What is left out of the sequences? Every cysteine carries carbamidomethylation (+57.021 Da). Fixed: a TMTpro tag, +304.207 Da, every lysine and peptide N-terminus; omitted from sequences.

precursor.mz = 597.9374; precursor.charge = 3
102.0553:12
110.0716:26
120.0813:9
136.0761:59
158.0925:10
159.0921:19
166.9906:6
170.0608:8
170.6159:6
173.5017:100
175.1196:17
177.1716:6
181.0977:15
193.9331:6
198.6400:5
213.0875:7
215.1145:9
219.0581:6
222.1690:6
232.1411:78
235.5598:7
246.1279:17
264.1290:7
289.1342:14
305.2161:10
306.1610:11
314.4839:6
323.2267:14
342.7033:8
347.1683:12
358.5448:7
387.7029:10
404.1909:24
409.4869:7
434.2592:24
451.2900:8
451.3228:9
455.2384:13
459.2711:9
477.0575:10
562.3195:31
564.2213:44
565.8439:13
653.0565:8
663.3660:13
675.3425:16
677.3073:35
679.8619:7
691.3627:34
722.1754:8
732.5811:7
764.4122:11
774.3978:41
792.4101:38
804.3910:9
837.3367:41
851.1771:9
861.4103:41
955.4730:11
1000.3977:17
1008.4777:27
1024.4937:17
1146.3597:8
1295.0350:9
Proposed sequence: EQETYCICGN(deam)GR
Chance of being right: 0.99
Close rivals: none found
PTMs: deamidation on N10 | Chemical formula: C66[13C]7H115N19[15N]2O27S2 | Explained intensity: 50% | Species: Bos taurus | Residues the ladder does not order: none
Identified fragments:
102.0553:12 imm. E
110.0716:26 ?
120.0813:9 ?
136.0761:59 imm. Y
158.0925:10 y1-NH3
159.0921:19 ?
166.9906:6 ?
170.0608:8 ?
170.6159:6 ?
173.5017:100 ?
175.1196:17 y1
177.1716:6 ?
181.0977:15 ?
193.9331:6 ?
198.6400:5 ?
213.0875:7 ?
215.1145:9 y2-NH3
219.0581:6 ?
222.1690:6 ?
232.1411:78 y2
235.5598:7 ?
246.1279:17 ?
264.1290:7 ?
289.1342:14 ?
305.2161:10 whole tag
306.1610:11 ?
314.4839:6 ?
323.2267:14 ?
342.7033:8 ?
347.1683:12 y3
358.5448:7 ?
387.7029:10 ?
404.1909:24 y4
409.4869:7 ?
434.2592:24 b1
451.2900:8 ?
451.3228:9 ?
455.2384:13 ?
459.2711:9 ?
477.0575:10 ?
562.3195:31 b2
564.2213:44 y5
565.8439:13 ?
653.0565:8 ?
663.3660:13 a3
675.3425:16 ?
677.3073:35 y6
679.8619:7 ?
691.3627:34 b3
722.1754:8 ?
732.5811:7 ?
764.4122:11 a4
774.3978:41 b4-H2O
792.4101:38 b4
804.3910:9 ?
837.3367:41 y7
851.1771:9 ?
861.4103:41 ?
955.4730:11 b5
1000.3977:17 y8
1008.4777:27 ?
1024.4937:17 ?
1146.3597:8 ?
1295.0350:9 ?

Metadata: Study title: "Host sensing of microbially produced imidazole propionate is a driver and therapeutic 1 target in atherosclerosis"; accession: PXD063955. The material is from Mus musculus. Proteins were digested with trypsin. Fragmentation by HCD; spectra measured on Orbitrap Fusion.